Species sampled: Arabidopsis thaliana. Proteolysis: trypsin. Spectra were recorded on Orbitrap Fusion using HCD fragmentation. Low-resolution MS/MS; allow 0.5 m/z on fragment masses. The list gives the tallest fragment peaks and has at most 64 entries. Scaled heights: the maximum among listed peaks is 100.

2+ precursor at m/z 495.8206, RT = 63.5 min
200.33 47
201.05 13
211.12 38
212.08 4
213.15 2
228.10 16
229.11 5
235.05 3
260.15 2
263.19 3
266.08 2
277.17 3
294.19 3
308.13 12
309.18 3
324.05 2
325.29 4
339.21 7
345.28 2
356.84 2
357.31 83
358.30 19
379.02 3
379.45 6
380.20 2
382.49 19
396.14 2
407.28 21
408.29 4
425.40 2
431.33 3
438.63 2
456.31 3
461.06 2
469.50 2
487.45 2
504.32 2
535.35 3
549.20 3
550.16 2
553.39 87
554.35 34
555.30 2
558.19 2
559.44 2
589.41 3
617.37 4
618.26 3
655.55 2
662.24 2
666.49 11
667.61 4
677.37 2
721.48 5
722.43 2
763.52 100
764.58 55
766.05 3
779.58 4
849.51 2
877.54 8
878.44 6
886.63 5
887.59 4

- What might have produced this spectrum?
  NLPLPVPLK (0.99)

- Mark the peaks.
  200.33 -> a2; 211.12 -> b2-NH3; 228.10 -> b2; 260.15 -> y2; 277.17 -> y5^2; 308.13 -> b3-NH3; 325.29 -> b3; 339.21 -> y3-H2O; 357.31 -> y3; 358.30 -> y3 13C; 382.49 -> y7^2; 456.31 -> y4; 535.35 -> b5; 553.39 -> y5; 554.35 -> y5 13C; 617.37 -> b6-NH3; 666.49 -> y6; 667.61 -> y6 13C; 763.52 -> y7; 764.58 -> y7 13C

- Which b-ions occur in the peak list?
  b2, b3 and b5.

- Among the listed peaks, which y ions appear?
  y2, y3, y4, y5, y6 and y7.

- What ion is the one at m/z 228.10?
  The peak at m/z 228.10 comes from b2, that is, the first 2 residues (NL), charge 1+.

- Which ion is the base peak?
  m/z 763.52 is labelled y7, which refers to the last 7 residues (PLPVPLK), charge 1+.